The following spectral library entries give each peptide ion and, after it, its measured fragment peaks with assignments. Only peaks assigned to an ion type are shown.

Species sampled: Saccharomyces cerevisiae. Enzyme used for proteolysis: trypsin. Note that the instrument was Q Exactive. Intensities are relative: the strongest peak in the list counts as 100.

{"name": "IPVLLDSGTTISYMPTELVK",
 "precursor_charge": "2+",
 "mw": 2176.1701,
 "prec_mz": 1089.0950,
 "mz": [129.102, 136.076, 147.111, 169.133, 197.128, 201.121, 211.144, 246.182, 310.212, 328.150, 359.267, 395.302, 423.297, 441.235, 508.384, 536.378, 538.325, 540.302, 651.411, 686.406, 795.446, 817.441, 1067.538, 1180.639, 1439.761, 1526.782, 1641.820, 1754.910],
 "y": [13, 12, 13, 14, 17, 11, 57, 17, 100, 14, 20, 27, 77, 15, 14, 17, 30, 10, 20, 89, 15, 41, 96, 28, 45, 53, 73, 32],
 "ion": ["y1-H2O", "immonium Y", "y1", "internal-PV-CO", "internal-PV", "internal-IS", "b2", "y2", "b3", "internal-PTE", "y3", "a4", "b4", "internal-PTEL", "a5", "b5", "internal-PVLLD", "internal-PTELV", "b6", "y6", "b8", "y7", "y9", "y10", "y13", "y14", "y15", "y16"]}
Conf.: very high